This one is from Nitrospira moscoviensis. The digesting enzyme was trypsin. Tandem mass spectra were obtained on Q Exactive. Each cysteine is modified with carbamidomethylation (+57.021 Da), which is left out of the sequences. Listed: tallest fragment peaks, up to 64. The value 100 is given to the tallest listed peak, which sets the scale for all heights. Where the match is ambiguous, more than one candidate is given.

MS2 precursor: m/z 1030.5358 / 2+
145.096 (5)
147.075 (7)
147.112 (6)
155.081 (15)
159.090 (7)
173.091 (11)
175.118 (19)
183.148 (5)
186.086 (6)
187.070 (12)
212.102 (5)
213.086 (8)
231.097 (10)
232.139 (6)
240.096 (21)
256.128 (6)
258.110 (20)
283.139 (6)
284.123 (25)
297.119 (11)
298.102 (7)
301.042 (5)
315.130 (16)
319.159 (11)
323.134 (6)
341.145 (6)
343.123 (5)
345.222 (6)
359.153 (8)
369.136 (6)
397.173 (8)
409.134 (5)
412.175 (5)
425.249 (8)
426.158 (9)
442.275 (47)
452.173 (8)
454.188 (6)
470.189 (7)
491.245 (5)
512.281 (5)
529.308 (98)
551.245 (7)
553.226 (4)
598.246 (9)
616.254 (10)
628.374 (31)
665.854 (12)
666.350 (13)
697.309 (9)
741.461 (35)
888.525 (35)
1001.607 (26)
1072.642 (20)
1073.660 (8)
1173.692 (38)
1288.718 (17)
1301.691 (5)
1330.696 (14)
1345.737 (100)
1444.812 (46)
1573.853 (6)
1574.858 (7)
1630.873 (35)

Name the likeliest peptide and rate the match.
- ATEQGEVGDTALFLVSPLGR - near certain

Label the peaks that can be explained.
[(145.096, "a2"), (155.081, "b2-18"), (173.091, "b2"), (175.118, "y1"), (186.086, "int QG"), (187.070, "int GE"), (213.086, "int TE-18"), (231.097, "int TE"), (232.139, "y2"), (284.123, "b3-18"), (297.119, "int EQG-18"), (315.130, "int EQG"), (341.145, "int TEQ-18"), (345.222, "y3"), (359.153, "int TEQ"), (412.175, "b4-18"), (425.249, "y4-17"), (442.275, "y4"), (470.189, "b5-17"), (512.281, "y5-17"), (529.308, "y5"), (598.246, "b6-18"), (616.254, "b6"), (628.374, "y6"), (697.309, "b7-18"), (741.461, "y7"), (888.525, "y8"), (1001.607, "y9"), (1072.642, "y10"), (1173.692, "y11"), (1288.718, "y12"), (1345.737, "y13"), (1444.812, "y14"), (1573.853, "y15"), (1574.858, "y15+i"), (1630.873, "y16")]

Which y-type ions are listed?
y1, y2, y3, y4, y5, y6, y7, y8, y9, y10, y11, y12, y13, y14, y15 and y16.

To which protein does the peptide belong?
Enoyl-[acyl-carrier-protein] reductase [NADH] (fabI, A0A0K2G6S1), residues 217 to 236.